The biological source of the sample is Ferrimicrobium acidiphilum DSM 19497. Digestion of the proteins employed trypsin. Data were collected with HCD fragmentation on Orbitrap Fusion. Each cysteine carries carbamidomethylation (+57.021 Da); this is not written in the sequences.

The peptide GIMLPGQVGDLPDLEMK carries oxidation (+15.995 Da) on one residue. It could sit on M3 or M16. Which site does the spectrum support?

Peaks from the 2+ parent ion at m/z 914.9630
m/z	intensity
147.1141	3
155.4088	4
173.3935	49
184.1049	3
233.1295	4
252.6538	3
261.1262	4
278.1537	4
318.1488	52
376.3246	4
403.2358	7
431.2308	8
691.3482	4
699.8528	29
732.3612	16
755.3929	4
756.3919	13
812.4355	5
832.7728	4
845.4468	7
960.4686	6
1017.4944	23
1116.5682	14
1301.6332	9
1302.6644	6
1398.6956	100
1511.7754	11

A modification at M3 accounts for b(3)+ at 318.1488, y(13)++ at 699.8528 and y(13)+ at 1398.6956, whereas one at M16 does not. The site is M3, and the peptide is written GIM[Oxidation]LPGQVGDLPDLEMK.

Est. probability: 0.99
Peak annotations:
| m/z | ion |
|---|---|
| 1398.6956 | y(13)+ |
| 318.1488 | b(3)+ |
| 699.8528 | y(13)++ |
| 1017.4944 | y(9)+ |
| 732.3612 | y(6)+ |
| 1116.5682 | y(10)+ |
| 756.3919 | y(14)++ |
| 1511.7754 | y(14)+ |
| 1301.6332 | y(12)+ |
| 431.2308 | b(4)+ |
| 403.2358 | a(4)+ |
| 845.4468 | y(7)+ |
| 960.4686 | y(8)+ |
| 812.4355 | b(8)+ |
| 278.1537 | y(2)+ |
| 261.1262 | y(2)-NH3+ |
| 147.1141 | y(1)+ |